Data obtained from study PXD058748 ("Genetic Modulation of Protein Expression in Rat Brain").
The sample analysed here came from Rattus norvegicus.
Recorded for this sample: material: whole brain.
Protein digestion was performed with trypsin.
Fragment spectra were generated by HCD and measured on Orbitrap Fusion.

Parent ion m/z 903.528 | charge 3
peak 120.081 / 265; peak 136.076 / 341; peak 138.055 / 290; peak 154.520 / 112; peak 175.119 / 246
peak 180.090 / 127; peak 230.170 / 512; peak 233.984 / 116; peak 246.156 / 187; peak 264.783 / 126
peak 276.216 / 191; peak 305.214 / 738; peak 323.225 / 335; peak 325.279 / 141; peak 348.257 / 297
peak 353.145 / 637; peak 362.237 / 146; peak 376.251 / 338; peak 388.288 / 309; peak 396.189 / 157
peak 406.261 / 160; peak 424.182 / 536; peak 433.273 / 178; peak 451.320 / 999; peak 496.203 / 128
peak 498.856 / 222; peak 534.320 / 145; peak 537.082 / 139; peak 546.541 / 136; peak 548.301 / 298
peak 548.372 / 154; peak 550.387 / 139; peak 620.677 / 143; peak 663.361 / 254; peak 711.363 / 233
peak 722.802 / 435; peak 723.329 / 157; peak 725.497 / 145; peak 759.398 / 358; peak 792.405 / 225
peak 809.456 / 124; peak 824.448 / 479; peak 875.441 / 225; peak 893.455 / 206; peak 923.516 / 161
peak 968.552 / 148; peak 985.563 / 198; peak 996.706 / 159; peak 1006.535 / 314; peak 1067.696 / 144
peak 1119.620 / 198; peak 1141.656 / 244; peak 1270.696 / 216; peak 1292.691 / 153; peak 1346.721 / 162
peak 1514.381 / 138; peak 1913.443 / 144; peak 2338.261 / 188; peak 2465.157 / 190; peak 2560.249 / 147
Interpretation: (+304.21)-AGTEETILYSDIDLK(+304.21)K(+304.21)
Est. probability: 0.90
Other contenders: none in contention
Formula: C103[13C]21H205N21[15N]6O38; Intensity explained: 33%; Species: Rattus norvegicus
Fragment assignments: 451.320 y1 +K(+304.21); 996.706 y3 +LK(+304.21); 498.856 y3^2+; 376.251 b1 +(+304.21)-A; 433.273 b2 +G; 534.320 b3 +T; 663.361 b4 +E; 792.405 b5 +E; 893.455 b6 +T; 1006.535 b7 +I; 1119.620 b8 +L; 875.441 b6-18; 348.257 a1; 136.076 immonium Y; 305.214 intact tag